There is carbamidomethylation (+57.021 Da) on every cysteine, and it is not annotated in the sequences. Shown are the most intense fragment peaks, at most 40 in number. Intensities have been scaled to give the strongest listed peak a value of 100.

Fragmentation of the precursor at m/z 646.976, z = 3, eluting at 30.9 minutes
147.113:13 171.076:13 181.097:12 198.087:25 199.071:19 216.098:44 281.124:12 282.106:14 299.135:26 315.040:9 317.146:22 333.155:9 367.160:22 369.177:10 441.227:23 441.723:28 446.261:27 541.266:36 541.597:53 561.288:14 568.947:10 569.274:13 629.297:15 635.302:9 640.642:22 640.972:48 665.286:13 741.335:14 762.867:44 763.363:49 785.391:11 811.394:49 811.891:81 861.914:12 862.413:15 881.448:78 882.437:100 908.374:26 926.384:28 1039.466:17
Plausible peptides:
  QSTPPGDSSSLPSHN(deam)GLEK: leaning
  QSTPPGDSSSLPSHNGLEK with an M+1 precursor: doubtful
Neutral mass: 1937.906 Da
Interpreted peaks under the best match:
ion	m/z
y1	147.113
b2-H2O	198.087
b2-NH3	199.071
b2	216.098
b3-H2O	299.135
b3	317.146
internal PPGD	367.160
y8++	441.723
y4	446.261
y16+++	541.597
y5	561.288
precursor-H2O+++	640.972
b7-H2O	665.286
y15++	763.363
y7	785.391
y16++	811.891
y17++	862.413
y8	882.437
b10-H2O	926.384
b11-H2O	1039.466

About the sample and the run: The material is from Homo sapiens. Peptides were generated by digestion with trypsin. For these spectra the fragmentation method was HCD.